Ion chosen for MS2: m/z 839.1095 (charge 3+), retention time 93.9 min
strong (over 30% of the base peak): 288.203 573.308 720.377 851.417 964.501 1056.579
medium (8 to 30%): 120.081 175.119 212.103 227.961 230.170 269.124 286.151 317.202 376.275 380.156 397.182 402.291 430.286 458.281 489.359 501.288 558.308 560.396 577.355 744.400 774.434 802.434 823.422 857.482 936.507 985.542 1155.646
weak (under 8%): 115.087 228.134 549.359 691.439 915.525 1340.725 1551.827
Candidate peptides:
#1 (tmt)-LDDFMLPNGQVAQLNLNDLR, 99%
PTMs: a TMT 6/10/11-plex tag on the N-terminus | Elemental formula: C107[13C]4H180N29[15N]O34S | Monoisotopic mass: 2514.3103 Da | Explained intensity: 76% | Bond coverage: 13 of 19 | Protein match: Protein mesh (mesh, Q0KHY3) | Protein positions: 991-1010 | Species: Drosophila melanogaster | Measured neutral mass: 2514.307 Da
Matched peaks:
y1 175.119
y2 288.203
y6 744.400
y7 857.482
y8 985.542
y9 1056.579
y10 1155.646
y12 1340.725
y14 1551.827
b2 458.281
b3 573.308
b4 720.377
b5 851.417
b6 964.501
a2 430.286
a5 823.422
a6 936.507
internal-PN 212.103
internal-QV 228.134
internal-PNG 269.124
internal-PNGQ 397.182
Imm-F 120.081
intact tag 230.170

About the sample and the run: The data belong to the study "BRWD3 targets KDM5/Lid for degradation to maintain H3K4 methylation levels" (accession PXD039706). The sample was taken from Drosophila melanogaster. Sample conditions: material: embryos; time: 18-24 h after egg laying; extract: anti-HA immunoprecipitation; mixed conditions: BRWD3-HA IP and Oregon-R control IP, 3 replicates each. Digest: trypsin. Spectra were acquired by HCD fragmentation; the instrument was Orbitrap Fusion.